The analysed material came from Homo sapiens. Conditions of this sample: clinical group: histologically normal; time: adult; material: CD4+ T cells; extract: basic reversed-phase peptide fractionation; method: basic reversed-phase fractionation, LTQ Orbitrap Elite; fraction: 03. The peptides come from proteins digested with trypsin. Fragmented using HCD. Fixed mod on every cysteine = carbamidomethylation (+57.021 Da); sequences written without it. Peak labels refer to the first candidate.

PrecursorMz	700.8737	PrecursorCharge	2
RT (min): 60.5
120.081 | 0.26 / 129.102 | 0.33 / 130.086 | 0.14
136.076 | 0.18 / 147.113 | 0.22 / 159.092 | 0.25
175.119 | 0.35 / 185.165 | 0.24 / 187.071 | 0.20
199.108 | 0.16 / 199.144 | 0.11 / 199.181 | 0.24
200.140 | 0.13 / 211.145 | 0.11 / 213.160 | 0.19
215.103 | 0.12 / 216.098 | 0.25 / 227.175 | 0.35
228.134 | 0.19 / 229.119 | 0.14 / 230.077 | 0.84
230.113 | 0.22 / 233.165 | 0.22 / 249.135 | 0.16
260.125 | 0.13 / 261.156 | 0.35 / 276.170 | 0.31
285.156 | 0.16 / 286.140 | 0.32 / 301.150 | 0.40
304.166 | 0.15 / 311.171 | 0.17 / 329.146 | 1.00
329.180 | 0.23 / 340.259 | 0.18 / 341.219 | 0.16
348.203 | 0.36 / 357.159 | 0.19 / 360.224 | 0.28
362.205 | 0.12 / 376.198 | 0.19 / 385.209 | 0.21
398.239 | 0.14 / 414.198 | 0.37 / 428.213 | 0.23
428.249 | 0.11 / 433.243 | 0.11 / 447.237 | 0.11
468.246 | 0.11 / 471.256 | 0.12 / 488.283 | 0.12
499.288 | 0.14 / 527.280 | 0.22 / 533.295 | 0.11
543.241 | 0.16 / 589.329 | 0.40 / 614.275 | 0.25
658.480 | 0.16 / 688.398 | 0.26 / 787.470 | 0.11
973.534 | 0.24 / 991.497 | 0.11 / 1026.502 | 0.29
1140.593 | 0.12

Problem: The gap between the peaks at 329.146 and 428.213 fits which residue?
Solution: The spacing of 99.067 matches valine (V), whose residue mass is 99.068.

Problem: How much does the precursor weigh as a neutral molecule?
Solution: 1399.733 Da [(m/z − 1.00728) × 2].

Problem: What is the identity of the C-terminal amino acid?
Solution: K, that is, lysine.

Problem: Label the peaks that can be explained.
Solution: 129.102 is y1-H2O, 130.086 is y1-NH3, 147.113 is y1, 230.077 is b2, 261.156 is y2, 286.140 is internal VDA, 301.150 is a3, 311.171 is internal VTQ-H2O, 329.146 is b3, 329.180 is internal VTQ, 360.224 is y3, 385.209 is internal VVDA, 428.213 is b4, 428.249 is internal VVTQ, 471.256 is y4-NH3, 488.283 is y4, 543.241 is b5, 589.329 is y5, 614.275 is b6, 688.398 is y6, 787.470 is y7, 973.534 is y9, 1140.593 is b11

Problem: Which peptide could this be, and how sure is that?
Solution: [+43.0058]-GEVVDAVVTQVNK (confidence 99%)

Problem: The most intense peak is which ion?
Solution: mz=329.146; ion=b3; description=the first 3 residues (GEV), charge 1+

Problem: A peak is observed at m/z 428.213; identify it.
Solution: Assignment for m/z 428.213: b4, i.e. the first 4 residues (GEVV), charge 1+.